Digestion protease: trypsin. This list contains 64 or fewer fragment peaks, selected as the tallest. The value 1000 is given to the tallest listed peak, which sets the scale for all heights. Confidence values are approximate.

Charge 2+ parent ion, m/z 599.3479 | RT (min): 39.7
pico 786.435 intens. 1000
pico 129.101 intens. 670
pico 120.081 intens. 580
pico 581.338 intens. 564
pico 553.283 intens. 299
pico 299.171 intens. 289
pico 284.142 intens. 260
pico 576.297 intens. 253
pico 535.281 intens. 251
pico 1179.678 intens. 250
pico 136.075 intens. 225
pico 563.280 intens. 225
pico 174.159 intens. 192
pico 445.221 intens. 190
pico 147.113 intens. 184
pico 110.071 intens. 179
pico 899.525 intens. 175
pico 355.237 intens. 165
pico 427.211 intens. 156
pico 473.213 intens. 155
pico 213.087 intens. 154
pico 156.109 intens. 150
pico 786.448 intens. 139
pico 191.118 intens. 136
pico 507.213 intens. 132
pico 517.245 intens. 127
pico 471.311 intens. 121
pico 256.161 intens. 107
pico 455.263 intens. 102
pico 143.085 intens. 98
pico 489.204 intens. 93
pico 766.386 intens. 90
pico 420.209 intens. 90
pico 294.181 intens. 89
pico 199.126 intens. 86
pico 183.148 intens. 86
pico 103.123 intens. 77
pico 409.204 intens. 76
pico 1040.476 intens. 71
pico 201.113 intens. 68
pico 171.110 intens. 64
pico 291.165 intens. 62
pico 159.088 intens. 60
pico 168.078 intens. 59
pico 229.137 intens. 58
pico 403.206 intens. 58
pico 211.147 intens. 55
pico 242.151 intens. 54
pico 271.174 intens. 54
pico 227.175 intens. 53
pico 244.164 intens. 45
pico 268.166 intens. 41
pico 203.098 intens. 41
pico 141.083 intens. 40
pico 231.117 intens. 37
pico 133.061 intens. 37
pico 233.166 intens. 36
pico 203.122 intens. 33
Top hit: QGLLPIGVEGSK
P(correct): 75%
Next best: QGLLPLGVEGSK 25%
Labelled peaks (first sequence): 786.435 y8, 129.101 y1-H2O, 299.171 b3, 576.297 y6, 147.113 y1, 899.525 y9, 420.209 y4, 291.165 y3, 168.078 b2-H2O, 271.174 a3, 268.166 int(PIG)